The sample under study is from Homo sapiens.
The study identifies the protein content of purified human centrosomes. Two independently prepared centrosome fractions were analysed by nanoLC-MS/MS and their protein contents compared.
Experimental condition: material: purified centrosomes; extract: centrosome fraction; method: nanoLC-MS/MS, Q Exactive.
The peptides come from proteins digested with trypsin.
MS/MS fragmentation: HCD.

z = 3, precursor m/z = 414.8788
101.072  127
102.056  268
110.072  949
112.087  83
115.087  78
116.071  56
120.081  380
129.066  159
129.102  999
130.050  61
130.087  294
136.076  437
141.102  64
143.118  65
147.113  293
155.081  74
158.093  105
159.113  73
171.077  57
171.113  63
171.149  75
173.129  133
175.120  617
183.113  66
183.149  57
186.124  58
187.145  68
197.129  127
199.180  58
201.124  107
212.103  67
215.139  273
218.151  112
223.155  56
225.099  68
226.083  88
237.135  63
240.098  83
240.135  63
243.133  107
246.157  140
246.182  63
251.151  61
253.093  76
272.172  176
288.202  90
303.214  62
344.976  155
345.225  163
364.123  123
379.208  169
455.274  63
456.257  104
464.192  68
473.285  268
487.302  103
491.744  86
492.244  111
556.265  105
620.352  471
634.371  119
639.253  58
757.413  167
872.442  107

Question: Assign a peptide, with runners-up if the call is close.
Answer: LEQDHFQVAR
Match confidence: 99%
Other contenders: none close

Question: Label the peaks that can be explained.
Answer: 101.072 Imm-Q | 102.056 Imm-E | 110.072 Imm-H | 112.087 Imm-R-NH3 | 120.081 Imm-F | 143.118 VA-CO internal | 158.093 y(1)-NH3 | 171.113 VA internal | 175.120 y(1) | 215.139 a(2) | 225.099 DH-CO internal | 243.133 b(2) | 246.157 y(2) | 253.093 DH internal | 345.225 y(3) | 379.208 y(6)++ | 455.274 y(4)-H2O | 456.257 y(4)-NH3 | 473.285 y(4) | 491.744 y(8)-H2O++ | 492.244 y(8)-NH3++ | 556.265 y(9)-H2O++ | 620.352 y(5) | 757.413 y(6) | 872.442 y(7)

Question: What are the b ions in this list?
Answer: b2.

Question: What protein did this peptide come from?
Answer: Centrosomal protein of 295 kDa (CEP295, Q9C0D2), residues 669 to 678.